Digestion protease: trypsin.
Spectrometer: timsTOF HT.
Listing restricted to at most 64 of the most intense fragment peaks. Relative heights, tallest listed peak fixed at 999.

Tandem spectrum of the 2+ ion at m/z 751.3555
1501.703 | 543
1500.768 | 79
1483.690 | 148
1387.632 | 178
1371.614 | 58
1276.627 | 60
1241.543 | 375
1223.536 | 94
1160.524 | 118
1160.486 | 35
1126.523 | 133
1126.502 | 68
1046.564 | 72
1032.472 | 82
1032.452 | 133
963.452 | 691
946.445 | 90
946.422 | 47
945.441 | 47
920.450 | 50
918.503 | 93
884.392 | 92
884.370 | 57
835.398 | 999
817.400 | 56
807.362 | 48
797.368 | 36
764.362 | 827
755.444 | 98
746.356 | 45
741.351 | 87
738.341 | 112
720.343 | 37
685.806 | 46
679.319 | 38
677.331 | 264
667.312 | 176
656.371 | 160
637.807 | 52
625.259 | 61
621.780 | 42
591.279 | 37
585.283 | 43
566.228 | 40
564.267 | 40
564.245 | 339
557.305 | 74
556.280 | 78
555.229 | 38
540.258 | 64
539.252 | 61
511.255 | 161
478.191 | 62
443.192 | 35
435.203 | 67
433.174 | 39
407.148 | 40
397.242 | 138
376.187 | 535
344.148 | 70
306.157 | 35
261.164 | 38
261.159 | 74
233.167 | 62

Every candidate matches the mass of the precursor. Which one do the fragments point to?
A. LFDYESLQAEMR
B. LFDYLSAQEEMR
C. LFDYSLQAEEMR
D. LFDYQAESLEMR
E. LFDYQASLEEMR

Final answer: E, LFDYQASLEEMR. The matched b and y ions number 8 for A, 9 for B, 9 for C, 12 for D and 14 for E.

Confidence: 99%
Assignments:
a2+ 233.167
b2+ 261.159
y2+ 306.157
b3+ 376.187
y3+ 435.203
int. DYQA 478.191
a4+ 511.255
b4+ 539.252
y4+ 564.245
b5+ 667.312
y5+ 677.331
y11-H2O++ 685.806
b6-H2O+ 720.343
b6+ 738.341
y6-H2O+ 746.356
y6+ 764.362
b7-H2O+ 807.362
y7-H2O+ 817.400
y7+ 835.398
b8-H2O+ 920.450
y8-H2O+ 945.441
y8-NH3+ 946.422
y8+ 963.452
y9+ 1126.523
y10-H2O+ 1223.536
y10+ 1241.543
y11-NH3+ 1371.614
precursor+ 1501.703
Probable second peptide in the scan: DLDLQYVVQGGPAK (2+, m/z 751.90): b3+ 344.148, y6+ 557.305, y7+ 656.371, y8+ 755.444, y9+ 918.503, y10+ 1046.564